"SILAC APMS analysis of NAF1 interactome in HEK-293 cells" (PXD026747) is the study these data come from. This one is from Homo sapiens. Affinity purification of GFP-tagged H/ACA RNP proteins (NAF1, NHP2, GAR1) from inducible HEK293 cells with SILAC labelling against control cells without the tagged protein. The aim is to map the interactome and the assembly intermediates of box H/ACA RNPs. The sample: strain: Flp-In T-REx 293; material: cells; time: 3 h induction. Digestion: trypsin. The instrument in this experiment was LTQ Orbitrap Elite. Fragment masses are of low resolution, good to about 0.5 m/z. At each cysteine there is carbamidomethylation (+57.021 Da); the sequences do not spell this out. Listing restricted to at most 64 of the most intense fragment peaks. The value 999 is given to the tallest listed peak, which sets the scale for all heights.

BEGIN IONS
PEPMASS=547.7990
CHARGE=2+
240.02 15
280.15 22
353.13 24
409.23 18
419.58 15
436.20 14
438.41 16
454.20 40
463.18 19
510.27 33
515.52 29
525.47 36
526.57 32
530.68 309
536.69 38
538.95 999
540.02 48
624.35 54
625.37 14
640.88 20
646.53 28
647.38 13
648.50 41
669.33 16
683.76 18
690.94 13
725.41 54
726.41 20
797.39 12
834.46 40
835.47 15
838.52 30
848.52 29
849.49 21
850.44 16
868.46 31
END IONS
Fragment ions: 280.15 is y2 +VR[+6.0201], 409.23 is y3 +E, 510.27 is y4 +T, 624.35 is y5 +N, 725.41 is y6 +T, 838.52 is y7 +L, 353.13 is b3-17, 454.20 is b4-17, 797.39 is b7-18, 538.95 is prec-18^2, 625.37 is y5 isotope, 726.41 is y6 isotope
Peptide matches:
* QQLTNTEVR[+6.0201] (0.99)
Elemental formula: C38[13C]6H77N15O17
Precursor mass error: +1.0 ppm
Intensity explained: 60%
Backbone bonds with an ion: 6 of 8
Species: Homo sapiens
Measured neutral mass: 1093.583 Da
Order taken from the database: V8-R9